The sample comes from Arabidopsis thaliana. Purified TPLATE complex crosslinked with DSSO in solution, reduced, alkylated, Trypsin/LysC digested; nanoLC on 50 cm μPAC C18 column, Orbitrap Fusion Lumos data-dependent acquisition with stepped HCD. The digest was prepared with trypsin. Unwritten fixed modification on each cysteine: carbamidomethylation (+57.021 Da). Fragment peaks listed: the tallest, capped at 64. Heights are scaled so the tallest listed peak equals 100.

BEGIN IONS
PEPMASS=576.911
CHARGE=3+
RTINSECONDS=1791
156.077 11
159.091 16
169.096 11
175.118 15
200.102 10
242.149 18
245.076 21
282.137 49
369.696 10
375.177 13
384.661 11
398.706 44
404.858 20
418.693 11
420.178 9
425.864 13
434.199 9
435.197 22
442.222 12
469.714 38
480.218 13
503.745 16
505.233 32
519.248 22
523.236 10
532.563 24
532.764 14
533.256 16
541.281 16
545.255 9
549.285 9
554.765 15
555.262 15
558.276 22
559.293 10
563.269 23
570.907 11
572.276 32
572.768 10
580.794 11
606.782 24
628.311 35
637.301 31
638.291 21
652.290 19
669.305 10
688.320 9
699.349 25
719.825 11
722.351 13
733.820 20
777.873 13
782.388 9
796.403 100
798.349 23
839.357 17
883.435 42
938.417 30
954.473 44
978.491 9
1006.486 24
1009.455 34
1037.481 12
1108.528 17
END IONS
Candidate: HRGPDWSGLHCYED
Match probability: 0.99
PTMs: only the fixed ones | Elemental formula: C74H101N23O24S | Calculated mass: 1727.7111 Da | Intensity explained: 23% | Bond coverage: 8 of 13 | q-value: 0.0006 | Neutral mass: 1727.711 Da | Termini: one end was not made by the enzyme | Residues whose order the peaks leave open: H1-D5, G8-L9
Interpreted peaks: W immonium (159.09), y(2)-18 (245.08), b(5)^2 (282.14), b(6)^2 (375.18), b(7)^2 (418.69), b(9)^2 (503.75), b(5)-18 (545.26), b(5) (563.27), precursor-18^3 (570.91), b(10)^2 (572.28), b(11)^2 (652.29), b(12)^2 (733.82), b(13)^2 (798.35), a(9) (978.49), b(9) (1006.49)